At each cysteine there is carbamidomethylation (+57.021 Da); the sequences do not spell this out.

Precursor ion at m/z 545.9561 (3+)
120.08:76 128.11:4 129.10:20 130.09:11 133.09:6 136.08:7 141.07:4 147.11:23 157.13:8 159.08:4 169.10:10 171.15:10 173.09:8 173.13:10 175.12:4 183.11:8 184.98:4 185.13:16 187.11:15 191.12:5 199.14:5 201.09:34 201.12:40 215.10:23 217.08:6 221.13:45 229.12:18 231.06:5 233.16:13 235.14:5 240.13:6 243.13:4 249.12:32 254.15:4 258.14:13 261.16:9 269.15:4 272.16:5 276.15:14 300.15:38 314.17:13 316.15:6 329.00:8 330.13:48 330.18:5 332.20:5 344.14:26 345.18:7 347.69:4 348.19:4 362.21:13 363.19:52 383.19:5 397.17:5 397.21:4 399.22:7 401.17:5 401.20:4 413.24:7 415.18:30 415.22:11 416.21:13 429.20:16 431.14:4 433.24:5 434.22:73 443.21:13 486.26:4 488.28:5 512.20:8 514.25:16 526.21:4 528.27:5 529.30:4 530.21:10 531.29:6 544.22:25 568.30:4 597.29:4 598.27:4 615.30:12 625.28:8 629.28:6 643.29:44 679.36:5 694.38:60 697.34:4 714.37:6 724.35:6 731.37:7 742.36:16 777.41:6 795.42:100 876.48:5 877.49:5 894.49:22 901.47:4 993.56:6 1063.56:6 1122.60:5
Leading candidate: VDDIAEVVTFLASEK - confident, 99%
Calculated mass: 1634.8403 Da | Intensity explained: 85% | Measured neutral mass: 1634.846 Da | Order not shown by the fragments: V1-D2, F10-L11
Peaks accounted for: 120.08 = Imm-F | 129.10 = y1-H2O | 130.09 = y1-NH3 | 141.07 = internal AS-H2O | 147.11 = y1 | 157.13 = internal IA-CO | 159.08 = internal AS | 171.15 = internal VV-CO | 173.09 = y3-H2O 2+ | 173.13 = internal VT-CO | 183.11 = internal VT-H2O | 185.13 = internal IA | 187.11 = a2 | 199.14 = internal VV | 201.09 = internal AE | 201.12 = internal VT | 215.10 = b2 | 217.08 = internal SE | 221.13 = internal TF-CO | 229.12 = internal DI | 231.06 = internal DD | 233.16 = internal FL-CO | 249.12 = internal TF | 254.15 = internal LAS-H2O | 258.14 = y2-H2O | 261.16 = internal FL | 272.16 = internal LAS | 276.15 = y2 | 300.15 = internal DIA | 314.17 = internal IAE | 330.13 = b3 | 330.18 = internal VTF-H2O | 332.20 = internal FLA | 344.14 = internal DDI | 345.18 = y3-H2O | 347.69 = y6 2+ | 348.19 = internal VTF | 362.21 = internal TFL | 363.19 = y3 | 399.22 = internal AEVV | 401.20 = internal LASE | 413.24 = internal IAEV | 415.18 = internal DDIA | 415.22 = a4 | 416.21 = y4-H2O | 429.20 = internal DIAE | 433.24 = internal TFLA | 434.22 = y4 | 443.21 = b4 | 486.26 = a5 | 488.28 = y9-H2O 2+ | 514.25 = b5 | 529.30 = y5-H2O | 615.30 = a6 | 625.28 = b6-H2O | 643.29 = b6 | 694.38 = y6 | 714.37 = a7 | 724.35 = b7-H2O | 742.36 = b7 | 777.41 = y7-H2O | 795.42 = y7 | 876.48 = y8-H2O | 894.49 = y8 | 993.56 = y9 | 1122.60 = y10

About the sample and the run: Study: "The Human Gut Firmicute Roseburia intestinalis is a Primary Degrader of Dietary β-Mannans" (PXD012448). Source species: Roseburia intestinalis L1-82. Sample conditions: strain: L1-82; genome: PRJNA30005; medium: YCFA with 0.5% glucose; time: mid-exponential phase. Proteolytic enzyme: trypsin. Fragmentation: HCD; instrument: Q Exactive.